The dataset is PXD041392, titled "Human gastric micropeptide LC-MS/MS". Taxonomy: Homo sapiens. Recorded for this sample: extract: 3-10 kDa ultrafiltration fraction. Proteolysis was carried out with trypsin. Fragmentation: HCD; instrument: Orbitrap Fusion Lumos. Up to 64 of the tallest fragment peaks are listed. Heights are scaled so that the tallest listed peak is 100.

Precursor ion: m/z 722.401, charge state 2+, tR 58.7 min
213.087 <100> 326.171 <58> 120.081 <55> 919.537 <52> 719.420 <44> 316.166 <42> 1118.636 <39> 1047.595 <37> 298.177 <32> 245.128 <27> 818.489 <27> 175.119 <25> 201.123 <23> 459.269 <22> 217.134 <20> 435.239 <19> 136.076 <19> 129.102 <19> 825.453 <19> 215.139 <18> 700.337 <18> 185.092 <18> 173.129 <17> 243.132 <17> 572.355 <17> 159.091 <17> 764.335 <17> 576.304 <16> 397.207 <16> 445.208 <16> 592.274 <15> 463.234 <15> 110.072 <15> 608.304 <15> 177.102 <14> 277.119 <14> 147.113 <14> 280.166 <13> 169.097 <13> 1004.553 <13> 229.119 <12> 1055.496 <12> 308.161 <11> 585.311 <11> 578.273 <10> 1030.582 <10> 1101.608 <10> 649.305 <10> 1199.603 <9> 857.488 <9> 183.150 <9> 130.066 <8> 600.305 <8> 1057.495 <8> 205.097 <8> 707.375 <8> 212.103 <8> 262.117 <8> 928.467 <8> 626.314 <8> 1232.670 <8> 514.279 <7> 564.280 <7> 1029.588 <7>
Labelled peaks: 120.081 -> imm(F); 173.129 -> internal-TV-CO; 175.119 -> y1; 185.092 -> a2; 201.123 -> internal-TV; 213.087 -> b2; 298.177 -> a3; 308.161 -> b3-H2O; 326.171 -> b3; 397.207 -> b4; 459.269 -> y4; 572.355 -> y5; 608.304 -> b6-H2O; 626.314 -> b6; 707.375 -> b7-H2O; 719.420 -> y6; 818.489 -> y7; 919.537 -> y8; 1029.588 -> y9-H2O; 1047.595 -> y9; 1101.608 -> y10-NH3; 1118.636 -> y10
Likeliest peptide: (+26.02)-EGIAQTVFLGLNR [90%]
PTMs: an acetaldehyde adduct on the N-terminus | Intensity explained: 52% | Bond coverage: 9 of 12 | Protein's organism: Homo sapiens | Precursor neutral mass: 1442.787 Da